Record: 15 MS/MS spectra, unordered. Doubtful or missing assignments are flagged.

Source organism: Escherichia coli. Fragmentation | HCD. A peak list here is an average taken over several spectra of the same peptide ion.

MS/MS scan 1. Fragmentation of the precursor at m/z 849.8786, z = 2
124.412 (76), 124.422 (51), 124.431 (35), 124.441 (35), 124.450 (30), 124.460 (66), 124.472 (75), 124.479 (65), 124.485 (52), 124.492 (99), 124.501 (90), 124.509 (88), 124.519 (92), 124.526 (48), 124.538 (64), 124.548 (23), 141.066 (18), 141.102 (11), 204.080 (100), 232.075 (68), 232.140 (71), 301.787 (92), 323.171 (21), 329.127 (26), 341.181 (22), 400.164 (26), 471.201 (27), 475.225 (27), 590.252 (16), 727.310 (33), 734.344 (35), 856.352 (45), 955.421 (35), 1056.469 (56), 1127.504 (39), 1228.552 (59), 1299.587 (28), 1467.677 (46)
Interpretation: C(cam)APAATATVEHDQDGR (very strong)
Formula: C67H107N23O27S
Share of listed intensity explained: 40%
Marked peaks: 204.080 a2 | 232.140 y2 | 232.075 b2 | 1228.552 y11 | 1056.469 y9 | 1467.677 y14 | 856.352 y7 | 1127.504 y10 | 955.421 y8 | 734.344 y14++ | 727.310 y6 | 1299.587 y12 | 471.201 b5 | 475.225 y4 | 400.164 b4 | 329.127 b3 | 341.181 internal PAAT | 590.252 y5

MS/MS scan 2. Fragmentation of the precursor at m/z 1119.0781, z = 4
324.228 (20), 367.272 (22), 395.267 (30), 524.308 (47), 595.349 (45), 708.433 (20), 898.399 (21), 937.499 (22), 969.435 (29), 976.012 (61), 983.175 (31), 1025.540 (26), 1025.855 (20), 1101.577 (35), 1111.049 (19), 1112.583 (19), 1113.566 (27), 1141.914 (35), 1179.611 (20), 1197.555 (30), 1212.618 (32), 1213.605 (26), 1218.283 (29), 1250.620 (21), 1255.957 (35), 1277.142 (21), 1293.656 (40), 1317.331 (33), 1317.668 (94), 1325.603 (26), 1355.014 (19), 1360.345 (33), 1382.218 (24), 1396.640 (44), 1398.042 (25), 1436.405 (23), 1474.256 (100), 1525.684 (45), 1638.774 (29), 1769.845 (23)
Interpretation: APILEALNDLGYEKPSPIQAEC(cam)IPHLLNGRDVLGMAQTGSGK (weak)
Marked peaks: 1317.668 y37+++ 13C | 976.012 y19++ | 524.308 b5 | 595.349 b6 | 1293.656 y36+++ | 1141.914 y32+++ | 1255.957 y35+++ | 1360.345 y38+++ | 1317.331 y37+++ | 1212.618 y23++ | 395.267 b4 | 1025.540 b19++ | 1398.042 y39+++ | 937.499 b9 | 367.272 a4 | 324.228 internal PIL | 1179.611 y33+++ | 708.433 b7 | 1112.583 y21++

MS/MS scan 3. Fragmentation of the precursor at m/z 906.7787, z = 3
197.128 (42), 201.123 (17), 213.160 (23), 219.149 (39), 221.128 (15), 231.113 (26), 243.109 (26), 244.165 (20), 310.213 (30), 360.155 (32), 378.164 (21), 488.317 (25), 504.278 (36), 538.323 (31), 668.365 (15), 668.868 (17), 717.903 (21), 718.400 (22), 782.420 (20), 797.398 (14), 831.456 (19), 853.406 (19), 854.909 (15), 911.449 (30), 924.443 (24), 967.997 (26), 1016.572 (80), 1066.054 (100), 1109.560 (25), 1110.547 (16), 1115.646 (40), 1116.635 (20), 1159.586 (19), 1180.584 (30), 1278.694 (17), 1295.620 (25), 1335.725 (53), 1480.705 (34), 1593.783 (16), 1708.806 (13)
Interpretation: ASN(deam)QGEPVILDINADAGKAYADTVER (strong)
Formula: C115H184N32O44
Share of listed intensity explained: 44%
Protein: Septum site-determining protein MinD (minD, P0AEZ3)
Residues: 220-245
Marked peaks: 1066.054 y20++ | 504.278 y4 | 1480.705 y14 | 538.323 internal PVILD | 310.213 internal PVI | 1180.584 y11 | 911.449 y17++ | 967.997 y18++ | 1295.620 y12 | 1109.560 y10 | 924.443 y8 | 853.406 y7 | 1593.783 y15 | 1110.547 y10 13C | 854.909 y16++ | 797.398 y15++ | 1708.806 y16

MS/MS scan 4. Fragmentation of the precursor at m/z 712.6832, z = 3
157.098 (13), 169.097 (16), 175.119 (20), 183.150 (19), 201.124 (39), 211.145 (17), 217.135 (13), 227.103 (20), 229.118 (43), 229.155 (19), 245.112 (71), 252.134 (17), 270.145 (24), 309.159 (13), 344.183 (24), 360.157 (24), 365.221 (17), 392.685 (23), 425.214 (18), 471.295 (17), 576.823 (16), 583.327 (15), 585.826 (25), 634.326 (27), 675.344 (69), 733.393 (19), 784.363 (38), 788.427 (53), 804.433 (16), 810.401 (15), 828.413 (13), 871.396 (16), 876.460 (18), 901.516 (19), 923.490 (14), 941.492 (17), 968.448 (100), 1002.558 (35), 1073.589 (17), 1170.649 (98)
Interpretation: DLMIDGPLQYDAAVMADVAK (strong)
Formula: C93H150N22O31S2
Share of listed intensity explained: 15%
Protein: Phosphate acetyltransferase (pta, P0A9M8)
Residues: 618-637
Marked peaks: 229.118 b2 | 201.124 a2 | 634.326 y6 | 360.157 b3 | 733.393 y7 | 804.433 y8

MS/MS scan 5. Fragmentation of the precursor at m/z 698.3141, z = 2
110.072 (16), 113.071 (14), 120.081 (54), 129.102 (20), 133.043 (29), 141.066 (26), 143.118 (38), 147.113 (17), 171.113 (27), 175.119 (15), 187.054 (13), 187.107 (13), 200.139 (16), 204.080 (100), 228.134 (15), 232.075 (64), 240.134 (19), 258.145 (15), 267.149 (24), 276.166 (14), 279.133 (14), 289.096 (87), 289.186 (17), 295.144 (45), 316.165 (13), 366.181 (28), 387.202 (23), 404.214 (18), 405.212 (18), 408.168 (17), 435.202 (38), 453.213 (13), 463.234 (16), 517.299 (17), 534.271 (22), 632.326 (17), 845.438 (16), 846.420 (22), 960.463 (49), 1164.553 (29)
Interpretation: C(cam)AGFN(deam)NVDLDAAK (weak); alternatively C(cam)AGFNN(deam)VDLDAAK (weak)
Protein: D-lactate dehydrogenase (ldhA, P52643)
Residues: 76-88
Marked peaks under the best match: 204.080 a2 | 289.096 b3 | 232.075 b2 | 120.081 F immonium | 960.463 y9 | 1164.553 y11 | 133.043 a1 | 129.102 y1-H2O | 404.214 y4 | 289.186 y3 | 517.299 y5 | 147.113 y1 | 632.326 y6 | 200.139 y2-H2O | 845.438 y8

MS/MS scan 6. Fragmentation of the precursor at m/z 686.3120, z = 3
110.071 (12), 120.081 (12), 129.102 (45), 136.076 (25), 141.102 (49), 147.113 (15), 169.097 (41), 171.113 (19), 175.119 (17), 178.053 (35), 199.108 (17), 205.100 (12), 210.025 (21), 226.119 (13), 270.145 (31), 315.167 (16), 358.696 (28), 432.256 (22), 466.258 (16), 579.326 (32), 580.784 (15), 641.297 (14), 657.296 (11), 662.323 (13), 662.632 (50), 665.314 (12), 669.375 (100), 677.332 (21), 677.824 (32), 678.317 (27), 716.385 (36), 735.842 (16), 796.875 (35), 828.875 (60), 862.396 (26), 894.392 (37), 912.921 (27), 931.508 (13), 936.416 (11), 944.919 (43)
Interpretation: APTMGEM(ox)YNDSKHFSIGR (very strong)
Formula: C87H133N25O29S2
Share of listed intensity explained: 64%
Marked peaks: 828.875 y14++ | 662.632 y17+++ | 141.102 a2 | 944.919 y16++ | 169.097 b2 | 894.392 y15++ | 716.385 y6 | 796.875 y14-CH4SO++ | 579.326 y5 | 270.145 b3 | 358.696 y6++ | 912.921 y16-CH4SO++ | 862.396 y15-CH4SO++ | 136.076 Y immonium | 432.256 y4 | 171.113 internal IG | 175.119 y1 | 199.108 internal PT | 735.842 y12++ | 466.258 y8++ | 662.323 y11++ | 931.508 y8 | 120.081 F immonium | 110.071 H immonium | 936.416 y16-NH3++

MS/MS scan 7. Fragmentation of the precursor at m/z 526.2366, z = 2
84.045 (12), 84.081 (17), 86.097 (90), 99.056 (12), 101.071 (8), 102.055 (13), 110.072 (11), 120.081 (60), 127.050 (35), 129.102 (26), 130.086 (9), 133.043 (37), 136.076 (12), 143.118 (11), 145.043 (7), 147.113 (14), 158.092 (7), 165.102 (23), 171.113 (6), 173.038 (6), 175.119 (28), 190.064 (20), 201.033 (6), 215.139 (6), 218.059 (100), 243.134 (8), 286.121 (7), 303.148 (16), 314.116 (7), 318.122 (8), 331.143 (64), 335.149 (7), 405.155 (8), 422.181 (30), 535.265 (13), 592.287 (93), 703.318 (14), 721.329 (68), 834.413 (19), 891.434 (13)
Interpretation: C(cam)GLEGLSC(cam)R (very strong)
Formula: C40H70N14O15S2
Share of listed intensity explained: 73%
Protein: Low affinity potassium transport system protein Kup (kup, P63183)
Residues: 555-563
Marked peaks: 218.059 b2 | 592.287 y5 | 86.097 L/I immonium | 721.329 y6 | 331.143 b3 | 133.043 a1 | 422.181 y3 | 175.119 y1 | 190.064 a2 | 834.413 y7 | 303.148 a3 | 703.318 y6-H2O | 891.434 y8 | 102.055 E immonium | 535.265 y4 | 84.045 E-H2O immonium | 143.118 internal GL-CO | 243.134 internal LE | 405.155 y3-NH3 | 318.122 y2-NH3 | 158.092 y1-NH3 | 335.149 y2 | 171.113 internal GL | 215.139 internal LE-CO

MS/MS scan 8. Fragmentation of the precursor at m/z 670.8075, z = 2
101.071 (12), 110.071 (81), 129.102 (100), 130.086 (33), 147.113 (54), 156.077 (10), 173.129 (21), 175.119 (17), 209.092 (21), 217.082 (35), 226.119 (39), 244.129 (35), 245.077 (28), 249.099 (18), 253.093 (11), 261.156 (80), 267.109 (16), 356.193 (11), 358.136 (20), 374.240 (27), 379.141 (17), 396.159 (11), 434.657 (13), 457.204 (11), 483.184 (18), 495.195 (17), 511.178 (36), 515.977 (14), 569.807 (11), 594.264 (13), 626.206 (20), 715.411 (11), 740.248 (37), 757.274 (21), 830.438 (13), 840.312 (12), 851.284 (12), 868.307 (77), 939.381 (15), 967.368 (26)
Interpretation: DEEHN(deam)NQVLNK (strong)
Formula: C54H85N17O23
Share of listed intensity explained: 81%
Protein: Malate synthase A (aceB, P08997)
Residues: 338-348
Marked peaks: 129.102 y1-H2O | 110.071 H immonium | 261.156 y2 | 868.307 b7 | 147.113 y1 | 740.248 b6 | 511.178 b4 | 217.082 a2 | 244.129 y2-NH3 | 130.086 y1-NH3 | 245.077 b2 | 374.240 y3 | 967.368 b8 | 626.206 b5 | 358.136 internal N(deam)NQ | 249.099 internal EH-H2O | 483.184 a4 | 495.195 internal HN(deam)NQ | 267.109 internal EH | 939.381 a8 | 830.438 y7 | 434.657 b7++ | 840.312 a7 | 101.071 Q immonium | 851.284 b7-NH3 | 457.204 internal N(deam)NQV | 253.093 internal HN(deam) | 715.411 y6

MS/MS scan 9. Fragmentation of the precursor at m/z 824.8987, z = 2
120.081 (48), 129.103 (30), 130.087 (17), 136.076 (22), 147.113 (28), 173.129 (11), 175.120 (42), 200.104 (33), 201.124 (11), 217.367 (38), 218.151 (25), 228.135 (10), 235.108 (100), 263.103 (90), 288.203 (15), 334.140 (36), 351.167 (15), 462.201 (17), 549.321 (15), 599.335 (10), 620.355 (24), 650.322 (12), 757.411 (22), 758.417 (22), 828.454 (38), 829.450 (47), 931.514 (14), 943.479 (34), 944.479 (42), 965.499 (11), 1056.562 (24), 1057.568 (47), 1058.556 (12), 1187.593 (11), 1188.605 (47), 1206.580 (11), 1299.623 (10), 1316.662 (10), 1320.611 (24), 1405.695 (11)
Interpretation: DFAQMLDAHANFLR (very strong)
Formula: C73H109N21O21S
Share of listed intensity explained: 51%
Protein: Peptidoglycan-associated lipoprotein (pal, P0A912)
Residues: 83-96
Marked peaks: 235.108 a2 | 263.103 b2 | 120.081 F immonium | 175.120 y1 | 828.454 y7 | 334.140 b3 | 943.479 y8 | 200.104 internal AQ | 620.355 y5 | 1056.562 y9 | 757.411 y6 | 462.201 b4 | 288.203 y2 | 549.321 y4 | 1187.593 y10

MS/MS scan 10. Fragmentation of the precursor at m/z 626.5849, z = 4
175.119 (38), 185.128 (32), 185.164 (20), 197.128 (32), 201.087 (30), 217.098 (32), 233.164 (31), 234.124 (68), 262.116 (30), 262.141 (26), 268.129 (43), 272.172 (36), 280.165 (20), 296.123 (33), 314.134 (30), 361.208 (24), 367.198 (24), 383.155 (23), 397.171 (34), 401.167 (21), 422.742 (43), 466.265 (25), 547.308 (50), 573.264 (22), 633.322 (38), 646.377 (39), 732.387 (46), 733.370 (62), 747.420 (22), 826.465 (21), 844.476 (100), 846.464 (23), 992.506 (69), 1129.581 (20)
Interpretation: DKFEIVTPSESILAEPTVSVVDK (moderate); alternatively DKFEIVTPSESILAEPTVSVVN(deam)K (very weak)
Marked peaks under the best match: 844.476 y8 | 547.308 y5 | 732.387 b6 | 422.742 y8++ | 646.377 y6 | 633.322 b5 | 296.123 internal PSE-H2O | 185.128 internal LA | 201.087 internal AE | 314.134 internal PSE | 262.141 y2 | 361.208 y3 | 747.420 y7 | 401.167 internal PSES | 826.465 y8-H2O

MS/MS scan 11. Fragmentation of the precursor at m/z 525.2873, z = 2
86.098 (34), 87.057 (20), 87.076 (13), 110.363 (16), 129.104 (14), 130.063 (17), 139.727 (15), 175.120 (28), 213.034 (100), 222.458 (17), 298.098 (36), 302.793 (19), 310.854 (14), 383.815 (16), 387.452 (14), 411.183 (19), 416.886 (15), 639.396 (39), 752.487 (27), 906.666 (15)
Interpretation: C(cam)HLHTILR (strong)
Formula: C45H76N16O11S
Share of listed intensity explained: 38%
Protein: Type I restriction enzyme EcoKI methylase subunit (hsdM, P08957)
Residues: 332-339
Marked peaks: 639.396 y5 | 298.098 b2 | 86.098 L/I immonium | 175.120 y1 | 752.487 y6 | 411.183 b3

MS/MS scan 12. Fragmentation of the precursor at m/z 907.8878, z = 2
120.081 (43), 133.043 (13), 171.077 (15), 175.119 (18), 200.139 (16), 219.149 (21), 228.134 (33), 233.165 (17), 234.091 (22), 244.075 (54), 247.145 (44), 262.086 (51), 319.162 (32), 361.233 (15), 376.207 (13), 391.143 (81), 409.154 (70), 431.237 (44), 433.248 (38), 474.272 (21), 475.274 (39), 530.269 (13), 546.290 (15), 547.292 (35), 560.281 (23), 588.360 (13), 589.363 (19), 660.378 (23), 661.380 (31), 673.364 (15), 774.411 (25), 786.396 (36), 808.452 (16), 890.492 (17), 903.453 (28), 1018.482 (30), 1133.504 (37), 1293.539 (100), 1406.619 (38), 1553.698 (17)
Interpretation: C(cam)TFIC(cam)DDETLEGQAR (very strong)
Formula: C73H115N21O29S2
Share of listed intensity explained: 58%
Protein: Glutathione-regulated potassium-efflux system ancillary protein KefF (kefF, P0A754)
Residues: 147-161
Marked peaks: 1293.539 y11 | 391.143 b3-H2O | 409.154 b3 | 244.075 b2-H2O | 262.086 b2 | 431.237 y4 | 120.081 F immonium | 1406.619 y12 | 1133.504 y10 | 1018.482 y9 | 903.453 y8 | 774.411 y7 | 560.281 y5 | 234.091 a2 | 175.119 y1 | 1553.698 y13 | 673.364 y6 | 133.043 a1

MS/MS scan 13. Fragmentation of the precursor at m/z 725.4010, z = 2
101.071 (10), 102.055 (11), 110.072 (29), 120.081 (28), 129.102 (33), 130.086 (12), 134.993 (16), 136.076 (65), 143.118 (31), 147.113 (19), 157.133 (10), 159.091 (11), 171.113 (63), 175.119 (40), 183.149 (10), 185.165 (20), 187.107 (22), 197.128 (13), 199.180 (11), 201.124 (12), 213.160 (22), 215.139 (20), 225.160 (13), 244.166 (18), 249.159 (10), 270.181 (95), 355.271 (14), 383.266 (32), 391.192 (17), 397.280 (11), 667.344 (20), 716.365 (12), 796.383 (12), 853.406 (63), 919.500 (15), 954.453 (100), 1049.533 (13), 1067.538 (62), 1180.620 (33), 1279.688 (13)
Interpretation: AVVLLTGEYISER (very strong)
Formula: C65H108N16O21
Share of listed intensity explained: 73%
Protein: Transcriptional regulatory protein ZraR (zraR, P14375)
Residues: 368-380
Marked peaks: 954.453 y8 | 270.181 b3 | 136.076 Y immonium | 853.406 y7 | 171.113 b2 | 1067.538 y9 | 175.119 y1 | 1180.620 y10 | 383.266 b4 | 143.118 a2 | 213.160 internal VL | 215.139 internal LT | 667.344 y5 | 185.165 internal VL-CO | 391.192 y3 | 355.271 a4 | 197.128 internal LT-H2O | 1049.533 y9-H2O | 1279.688 y11 | 201.124 internal IS | 796.383 y6 | 102.055 E immonium

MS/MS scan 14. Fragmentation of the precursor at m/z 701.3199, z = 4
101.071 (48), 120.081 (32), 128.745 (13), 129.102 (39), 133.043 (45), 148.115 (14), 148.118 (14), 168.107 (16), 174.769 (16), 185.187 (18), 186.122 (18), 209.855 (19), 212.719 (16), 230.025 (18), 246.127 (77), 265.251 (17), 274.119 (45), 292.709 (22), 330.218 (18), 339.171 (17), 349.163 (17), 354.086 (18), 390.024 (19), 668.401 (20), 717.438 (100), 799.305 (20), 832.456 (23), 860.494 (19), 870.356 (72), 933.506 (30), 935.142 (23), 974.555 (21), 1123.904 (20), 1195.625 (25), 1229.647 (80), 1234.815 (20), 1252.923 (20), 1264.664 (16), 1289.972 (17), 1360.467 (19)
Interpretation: C(cam)LLC(cam)HDAPC(cam)SQAC(cam)PAQTDPGKFIR (strong)
Formula: C116H184N36O37S4
Share of listed intensity explained: 53%
Protein: NAD-dependent dihydropyrimidine dehydrogenase subunit PreT (preT, P76440)
Residues: 26-49
Marked peaks: 717.438 y6 | 1229.647 y11 | 246.127 a2 | 870.356 b7 | 101.071 Q immonium | 274.119 b2 | 133.043 a1 | 120.081 F immonium | 933.506 y8 | 832.456 y7 | 799.305 b6 | 186.122 internal GK

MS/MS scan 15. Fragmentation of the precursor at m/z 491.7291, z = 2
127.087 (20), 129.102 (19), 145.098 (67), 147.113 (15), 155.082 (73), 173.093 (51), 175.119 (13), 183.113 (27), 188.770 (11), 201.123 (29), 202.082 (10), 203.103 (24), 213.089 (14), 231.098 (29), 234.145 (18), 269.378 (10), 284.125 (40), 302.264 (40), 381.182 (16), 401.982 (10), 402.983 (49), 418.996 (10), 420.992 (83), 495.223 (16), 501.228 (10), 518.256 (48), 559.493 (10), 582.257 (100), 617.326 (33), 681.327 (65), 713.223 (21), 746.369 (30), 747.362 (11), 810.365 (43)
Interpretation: ATEVSNM(ox)SK (very strong)
Formula: C38H67N11O17S
Share of listed intensity explained: 68%
Protein: Flagellin (fliC, P04949)
Residues: 462-470
Marked peaks: 582.257 y5 | 155.082 b2-H2O | 145.098 a2 | 681.327 y6 | 173.093 b2 | 518.256 y5-CH4SO | 810.365 y7 | 284.125 b3-H2O | 617.326 y6-CH4SO | 746.369 y7-CH4SO | 231.098 internal TE | 203.103 internal TE-CO | 129.102 y1-H2O | 234.145 y2 | 381.182 y3 | 495.223 y4 | 147.113 y1 | 213.089 internal TE-H2O | 747.362 y7-CH4SO 13C | 202.082 internal SN